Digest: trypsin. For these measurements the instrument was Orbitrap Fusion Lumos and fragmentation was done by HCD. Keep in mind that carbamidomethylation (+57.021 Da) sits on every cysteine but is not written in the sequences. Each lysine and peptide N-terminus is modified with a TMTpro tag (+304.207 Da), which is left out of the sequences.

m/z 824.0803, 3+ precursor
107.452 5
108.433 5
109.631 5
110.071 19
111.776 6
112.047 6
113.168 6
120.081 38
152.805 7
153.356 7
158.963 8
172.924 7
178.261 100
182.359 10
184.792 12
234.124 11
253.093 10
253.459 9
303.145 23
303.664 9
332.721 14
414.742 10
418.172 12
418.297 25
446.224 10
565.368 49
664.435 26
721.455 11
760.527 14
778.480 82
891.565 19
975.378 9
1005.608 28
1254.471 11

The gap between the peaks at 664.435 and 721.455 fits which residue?
Difference 57.020, in line with glycine (G) (residue mass 57.021).

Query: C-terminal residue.
F (phenylalanine).

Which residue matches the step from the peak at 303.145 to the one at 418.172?
gap=115.027; residue=aspartate (D); residue mass=115.027

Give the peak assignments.
303.145 y2 +HF, 418.172 y3 +D, 418.297 b1 +L, 565.368 b2 +F, 664.435 b3 +V, 721.455 b4 +G, 778.480 b5 +G, 891.565 b6 +L, 1005.608 b7 +N, 253.093 internal DH, 110.071 imm. H, 120.081 imm. F

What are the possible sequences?
LFVGGLNFNTDEQALEDHF
Assignment confidence: confident

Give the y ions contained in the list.
y2 and y3.

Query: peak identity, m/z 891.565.
At m/z 891.565 the ion is b6, which denotes the first 6 residues (LFVGGL), charge 1+.